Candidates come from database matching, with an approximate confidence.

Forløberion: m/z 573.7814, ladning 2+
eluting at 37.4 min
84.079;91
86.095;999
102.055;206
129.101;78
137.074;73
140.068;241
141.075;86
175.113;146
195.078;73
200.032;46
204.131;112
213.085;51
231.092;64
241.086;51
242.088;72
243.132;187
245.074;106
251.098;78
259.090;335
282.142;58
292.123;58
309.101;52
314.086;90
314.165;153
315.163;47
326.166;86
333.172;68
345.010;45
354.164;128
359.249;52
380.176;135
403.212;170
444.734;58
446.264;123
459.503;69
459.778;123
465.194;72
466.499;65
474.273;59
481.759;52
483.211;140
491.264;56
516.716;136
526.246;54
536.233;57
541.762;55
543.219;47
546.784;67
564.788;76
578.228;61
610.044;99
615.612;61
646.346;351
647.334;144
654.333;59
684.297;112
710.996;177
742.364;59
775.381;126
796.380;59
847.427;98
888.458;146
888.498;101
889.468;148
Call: EELEAELEGK, very high
Mods: none
Theoretical neutral mass: 1145.5452 Da
Mass error: +2.7 ppm
Explained intensity: 48%
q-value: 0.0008
Precursor neutral mass: 1145.548 Da
Residues whose order the peaks leave open: A5-E6, G9-K10
Assignments:
immonium K-NH3: 84.079
immonium L/I: 86.095
a1: 102.055
y1-H2O: 129.101
y2: 204.131
a2: 231.092
b2-H2O: 241.086
EL internal: 243.132
b2: 259.090
y3-H2O: 315.163
y3: 333.172
b3-H2O: 354.164
y8^2+: 444.734
y4: 446.264
b4-H2O: 483.211
y6: 646.346
y7: 775.381
b7-H2O: 796.380
y8: 888.458
y8 M+1: 889.468

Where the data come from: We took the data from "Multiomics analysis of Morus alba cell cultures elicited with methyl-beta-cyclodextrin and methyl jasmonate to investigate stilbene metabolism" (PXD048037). Organism of origin: Morus alba. The digest was prepared with trypsin. Instrument used: 6550 iFunnel Q-TOF LC/MS. Fragmentation used: CID.